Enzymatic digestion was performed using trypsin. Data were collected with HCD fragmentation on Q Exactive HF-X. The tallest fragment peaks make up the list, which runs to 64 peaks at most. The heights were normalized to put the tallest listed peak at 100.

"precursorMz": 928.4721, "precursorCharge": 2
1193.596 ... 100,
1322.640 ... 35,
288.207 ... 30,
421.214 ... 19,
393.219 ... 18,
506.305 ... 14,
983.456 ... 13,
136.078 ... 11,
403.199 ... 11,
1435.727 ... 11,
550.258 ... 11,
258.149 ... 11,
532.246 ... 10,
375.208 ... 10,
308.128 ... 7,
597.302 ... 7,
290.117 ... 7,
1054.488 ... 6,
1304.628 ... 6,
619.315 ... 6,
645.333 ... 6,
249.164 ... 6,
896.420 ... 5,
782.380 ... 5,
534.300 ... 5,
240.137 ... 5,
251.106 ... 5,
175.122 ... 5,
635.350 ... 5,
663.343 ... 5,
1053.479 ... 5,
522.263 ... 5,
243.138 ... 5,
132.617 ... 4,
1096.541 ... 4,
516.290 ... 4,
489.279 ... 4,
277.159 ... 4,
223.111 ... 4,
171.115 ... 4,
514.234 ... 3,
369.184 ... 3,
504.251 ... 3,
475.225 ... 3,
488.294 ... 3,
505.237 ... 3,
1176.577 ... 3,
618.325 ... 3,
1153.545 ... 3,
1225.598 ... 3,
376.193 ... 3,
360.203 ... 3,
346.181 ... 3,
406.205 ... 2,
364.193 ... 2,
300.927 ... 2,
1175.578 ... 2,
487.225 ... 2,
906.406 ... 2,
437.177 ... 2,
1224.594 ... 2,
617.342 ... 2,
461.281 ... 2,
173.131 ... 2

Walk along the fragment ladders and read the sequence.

The precursor sits at m/z 928.4721 with charge 2+, so the neutral mass is 1854.930 Da.

y series, read from the C-terminus, starting from water plus a proton (19.018):
y1 175.122: +156.104 = R
y2 288.207: +113.085 = L/I
y 619.315: +331.108 = an open gap
y 782.380: +163.065 = Y
y 896.420: +114.040 = N
y 983.456: +87.036 = S
y 1096.541: +113.085 = L/I
y 1193.596: +97.055 = P
y 1322.640: +129.044 = E
y 1435.727: +113.087 = L/I
From the final y ion to the whole peptide (MH+): 420.21 = an open gap

Take a proton (1.007) as the start and read the b series from the N-terminus:
b2 171.115: +170.108 = a gap that fits A + V, or G + L/I (order open)
b3 258.149: +87.034 = S
b4 421.214: +163.065 = Y
b5 534.300: +113.086 = L/I
b6 663.343: +129.043 = E

So far the sequence reads <170.108>SYLEPLSNY<331.108>LR, with masses in place of the unread parts. Any L could be I.

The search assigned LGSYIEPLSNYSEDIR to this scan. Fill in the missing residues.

The gap of 170.108 is LG, calculated 170.106.
The gap of 331.108 is SED, calculated 331.102.
Whole peptide: calculated 1854.900 Da, measured 1854.930.

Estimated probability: 0.99
Fragment assignments: 175.12 = y1, 288.21 = y2, 619.32 = y5, 782.38 = y6, 896.42 = y7, 983.46 = y8, 1096.54 = y9, 1193.60 = y10, 597.30 = y10 2+, 1322.64 = y11, 1435.73 = y12, 171.12 = b2, 258.15 = b3, 421.21 = b4, 534.30 = b5, 663.34 = b6, 1175.58 = y10-H2O, 1176.58 = y10-NH3, 1304.63 = y11-H2O, 240.14 = b3-H2O, 403.20 = b4-H2O, 516.29 = b5-H2O, 645.33 = b6-H2O, 393.22 = a4, 506.31 = a5, 635.35 = a6, 223.11 = SY-CO internal, 243.14 = IE internal, 249.16 = YI-CO internal, 251.11 = SY internal, 277.16 = YI internal, 290.12 = GSY-H2O internal, 308.13 = GSY internal, 346.18 = SYI-H2O internal, 364.19 = SYI internal, 406.21 = YIE internal, 136.08 = Imm-Y